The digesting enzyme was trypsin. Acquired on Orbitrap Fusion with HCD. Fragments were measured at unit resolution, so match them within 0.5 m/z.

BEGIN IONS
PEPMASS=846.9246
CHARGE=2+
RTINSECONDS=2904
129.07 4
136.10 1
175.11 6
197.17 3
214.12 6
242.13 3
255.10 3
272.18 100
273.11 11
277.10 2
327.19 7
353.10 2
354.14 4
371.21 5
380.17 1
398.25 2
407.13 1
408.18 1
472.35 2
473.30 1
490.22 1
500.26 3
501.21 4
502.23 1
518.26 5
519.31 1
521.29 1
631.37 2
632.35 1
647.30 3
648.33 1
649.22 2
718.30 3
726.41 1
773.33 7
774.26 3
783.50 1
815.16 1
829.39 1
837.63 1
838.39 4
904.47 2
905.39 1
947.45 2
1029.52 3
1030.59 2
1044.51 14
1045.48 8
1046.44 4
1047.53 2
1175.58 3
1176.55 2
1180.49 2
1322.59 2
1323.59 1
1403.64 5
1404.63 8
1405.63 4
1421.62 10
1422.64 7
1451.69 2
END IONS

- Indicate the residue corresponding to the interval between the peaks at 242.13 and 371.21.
  The residue mass of glutamate (E) is 129.04, which matches the gap of 129.08.

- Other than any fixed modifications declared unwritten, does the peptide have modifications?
  Nope.

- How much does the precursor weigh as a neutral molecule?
  It is 1691.835 Da, since (m/z − 1.00728) × 2 gives that value.

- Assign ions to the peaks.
  - 175.11: y1 +R
- 272.18: y2 +P
- 647.30: y5 +PYD
- 718.30: y6 +A
- 1044.51: y9 +PTK
- 1175.58: y10 +M
- 242.13: b2 +QI
- 371.21: b3 +E
- 518.26: b4 +F
- 1421.62: b12
- 255.10: y2-NH3
- 353.10: b3-H2O
- 354.14: b3-NH3
- 500.26: b4-H2O
- 501.21: b4-NH3
- 631.37: b5-H2O
- 1029.52: b9-NH3
- 1403.64: b12-H2O
- 1404.63: b12-NH3
- 214.12: a2
- 136.10: imm(Y)
- 502.23: b4-NH3 isotope
- 519.31: b4 isotope
- 648.33: y5 isotope
- 1030.59: b9-NH3 isotope
- 1045.48: y9 isotope
- 1176.55: y10 isotope
- 1405.63: b12-NH3 isotope
- 1422.64: b12 isotope

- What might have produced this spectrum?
  1) QIEFMPTKAPYDPR [99%]

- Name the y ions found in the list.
  y1, y2, y5, y6, y9 and y10.

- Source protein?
  acetyl-CoA carboxylase (LOC108715603, A0A1L8HZX3), residues 2001 to 2014.

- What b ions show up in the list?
  b2, b3, b4 and b12.

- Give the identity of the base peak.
  That peak, m/z 272.18, is y2: the last 2 residues (PR), charge 1+.